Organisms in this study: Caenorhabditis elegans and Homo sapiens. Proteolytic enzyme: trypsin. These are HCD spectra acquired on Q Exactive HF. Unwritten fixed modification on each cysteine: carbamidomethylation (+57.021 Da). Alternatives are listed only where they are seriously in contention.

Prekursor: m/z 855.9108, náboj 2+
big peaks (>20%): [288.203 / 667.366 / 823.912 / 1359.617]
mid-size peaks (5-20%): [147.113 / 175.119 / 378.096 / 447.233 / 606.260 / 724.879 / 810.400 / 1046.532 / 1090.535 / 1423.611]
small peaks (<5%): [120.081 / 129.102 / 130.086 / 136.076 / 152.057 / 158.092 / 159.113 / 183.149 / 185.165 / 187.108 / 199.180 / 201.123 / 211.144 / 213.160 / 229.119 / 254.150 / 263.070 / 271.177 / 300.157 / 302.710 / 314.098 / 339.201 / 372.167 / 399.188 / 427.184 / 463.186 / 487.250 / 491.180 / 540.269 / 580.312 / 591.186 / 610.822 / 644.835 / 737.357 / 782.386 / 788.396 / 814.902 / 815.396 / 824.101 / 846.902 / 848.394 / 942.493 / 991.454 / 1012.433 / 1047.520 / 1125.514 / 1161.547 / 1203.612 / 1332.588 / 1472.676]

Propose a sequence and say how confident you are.
1. M[Oxidation]DDILVDRYGNDLR - 99%

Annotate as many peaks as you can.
{"y1": 175.119, "y2": 288.203, "y6": 737.357, "y7^2+": 447.233, "y10^2+": 610.822, "y11^2+": 667.366, "y12^2+": 724.879, "y13^2+": 782.386, "b2": 263.070, "b3": 378.096, "b4": 491.180, "b12": 1423.611, "y1-17": 158.092, "y2-17": 271.177, "y8-17": 991.454, "y9-17": 1090.535, "y10-17": 1203.612, "b3-64": 314.098, "b4-64": 427.184, "b5-64": 540.269, "b12-64": 1359.617, "a4": 463.186, "precursor-64^2+": 823.912, "precursor-18^2+": 846.902, "internal LV-28": 185.165, "internal DI-28": 201.123, "internal LV": 213.160, "internal DI": 229.119, "imm(Y)": 136.076}

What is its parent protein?
NADH dehydrogenase [ubiquinone] 1 alpha subcomplex subunit 10, mitochondrial (nuo-4, Q21233, Caenorhabditis elegans), residues 106 to 119.

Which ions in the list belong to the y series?
y1, y2, y6, y7, y10, y11, y12 and y13.

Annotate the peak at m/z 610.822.
m/z 610.822 corresponds to y10^2+, i.e. the last 10 residues (LVDRYGNDLR), charge 2+.